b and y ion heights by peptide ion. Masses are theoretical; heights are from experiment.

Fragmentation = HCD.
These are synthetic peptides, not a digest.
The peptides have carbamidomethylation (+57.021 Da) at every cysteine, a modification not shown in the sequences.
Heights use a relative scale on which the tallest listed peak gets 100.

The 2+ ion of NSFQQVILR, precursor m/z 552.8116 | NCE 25
    (175.119 33) y1
    (202.082 63) b2
    (288.203 44) y2
    (349.151 47) b3
    (378.740 15) y6++
    (401.287 57) y3
    (452.274 51) y7++
    (477.209 11) b4
    (495.790 16) y8++
    (500.355 50) y4
    (605.268 7) b5
    (628.414 89) y5
    (704.336 9) b6
    (756.473 100) y6
    (817.420 4) b7
    (903.541 61) y7
    (930.504 2) b8
    (990.573 5) y8

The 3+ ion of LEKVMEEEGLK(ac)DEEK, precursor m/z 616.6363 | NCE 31
    (147.113 12) y1
    (243.134 14) b2
    (276.155 10) y2
    (345.669 14) y5++
    (371.229 3) b3
    (402.211 10) y6++
    (405.198 10) y3
    (430.722 9) y7++
    (470.297 12) b4
    (520.225 44) y4
    (601.338 11) b5
    (690.330 100) y5
    (730.380 27) b6
    (803.415 39) y6
    (859.423 25) b7
    (860.436 83) y7
    (867.909 11) y14++
    (988.466 3) b8
    (989.479 22) y8
    (1045.487 17) b9
    (1118.521 8) y9
    (1158.571 3) b10
    (1378.604 2) y11

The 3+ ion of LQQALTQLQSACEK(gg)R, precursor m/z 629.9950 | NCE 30
    (175.119 16) y1
    (242.150 55) b2
    (353.669 5) y4++
    (370.208 14) b3
    (417.257 13) y2
    (432.703 5) y6++
    (441.246 14) b4
    (496.733 5) y7++
    (546.299 12) y3
    (553.275 9) y8++
    (554.330 12) b5
    (617.304 5) y9++
    (655.377 7) b6
    (667.828 17) y10++
    (706.330 44) y4
    (724.370 11) y11++
    (759.888 11) y12++
    (777.367 40) y5
    (783.436 17) b7
    (823.918 10) y13++
    (864.399 100) y6
    (896.520 3) b8
    (992.458 61) y7
    (1105.542 35) y8
    (1233.600 7) y9
    (1334.648 7) y10

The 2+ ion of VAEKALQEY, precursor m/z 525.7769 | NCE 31
    (171.113 67) b2
    (182.081 100) y1
    (300.155 8) b3
    (311.124 13) y2
    (370.719 12) b7++
    (428.250 7) b4
    (435.240 8) b8++
    (439.182 9) y3
    (499.287 23) b5
    (612.372 30) b6
    (740.430 40) b7
    (751.398 15) y6
    (869.473 32) b8
    (880.441 56) y7
    (951.478 40) y8

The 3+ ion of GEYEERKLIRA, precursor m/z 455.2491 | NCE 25
    (187.071 11) b2
    (350.135 1) b3
    (359.240 2) y3
    (378.764 5) y6++
    (472.324 2) y4
    (507.806 19) y8++
    (589.338 100) y9++

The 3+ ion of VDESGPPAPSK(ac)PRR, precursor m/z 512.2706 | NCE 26
    (175.119 2) y1
    (215.103 30) b2
    (344.145 8) b3
    (391.735 10) y6++
    (427.254 4) y7++
    (431.177 4) b4
    (475.780 21) y8++
    (488.199 3) b5
    (524.307 63) y9++
    (552.817 68) y10++
    (596.333 95) y11++
    (660.855 100) y12++
    (718.368 86) y13++

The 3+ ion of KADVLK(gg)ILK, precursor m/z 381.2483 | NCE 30
    (147.113 100) y1
    (187.144 6) y3++
    (200.139 7) b2
    (260.197 78) y2
    (315.166 20) b3
    (373.281 57) y3
    (414.235 68) b4
    (527.319 31) b5
    (615.419 44) y4
    (728.503 6) y5
    (769.457 11) b6
    (882.541 6) b7

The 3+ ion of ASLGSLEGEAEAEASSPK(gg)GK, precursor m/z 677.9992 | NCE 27
    (147.113 12) y1
    (159.076 20) b2
    (204.134 7) y2
    (272.160 10) b3
    (329.182 10) b4
    (394.717 12) y7++
    (416.214 9) b5
    (543.325 87) y4
    (630.357 52) y5
    (658.341 18) b7
    (659.318 31) y12++
    (687.828 29) y13++
    (717.389 92) y6
    (752.350 35) y14++
    (788.426 64) y7
    (808.892 17) y15++
    (844.405 17) b9
    (852.408 38) y16++
    (880.919 100) y17++
    (915.442 17) b10
    (917.469 40) y8
    (937.461 23) y18++
    (988.506 28) y9
    (1044.484 39) b11
    (1115.521 23) b12
    (1188.585 9) y11
    (1244.564 16) b13

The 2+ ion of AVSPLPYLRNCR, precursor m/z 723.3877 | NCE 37
    (171.113 100) b2
    (175.119 77) y1
    (258.145 47) b3
    (335.150 13) y2
    (355.198 19) b4
    (449.193 28) y3
    (489.751 53) y7++
    (594.819 62) y9++
    (638.335 57) y10++
    (978.494 36) y7